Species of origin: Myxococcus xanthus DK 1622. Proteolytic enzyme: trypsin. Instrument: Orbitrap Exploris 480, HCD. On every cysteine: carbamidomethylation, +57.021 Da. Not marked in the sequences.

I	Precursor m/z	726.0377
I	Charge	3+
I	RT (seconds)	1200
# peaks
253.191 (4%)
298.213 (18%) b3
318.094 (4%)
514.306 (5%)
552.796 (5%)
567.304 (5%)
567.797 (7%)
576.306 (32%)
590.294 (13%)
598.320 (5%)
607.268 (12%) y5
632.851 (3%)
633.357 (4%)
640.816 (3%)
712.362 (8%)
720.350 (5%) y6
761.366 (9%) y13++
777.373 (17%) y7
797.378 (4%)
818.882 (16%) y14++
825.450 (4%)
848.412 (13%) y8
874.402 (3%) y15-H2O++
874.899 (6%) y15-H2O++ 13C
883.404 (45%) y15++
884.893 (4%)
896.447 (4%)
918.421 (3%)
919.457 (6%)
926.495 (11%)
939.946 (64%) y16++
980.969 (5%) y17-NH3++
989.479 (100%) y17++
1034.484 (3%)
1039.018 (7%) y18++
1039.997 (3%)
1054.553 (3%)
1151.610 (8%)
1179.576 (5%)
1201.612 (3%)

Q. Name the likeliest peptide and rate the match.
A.
1. VVVIEDRPEYQAGLSESER, probability 0.99

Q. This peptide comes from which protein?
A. Peptide deformylase (def, Q1D6Y1), residues 60 to 78.

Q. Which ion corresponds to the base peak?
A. m/z 989.479, ion y17++, the last 17 residues (VIEDRPEYQAGLSESER), charge 2+.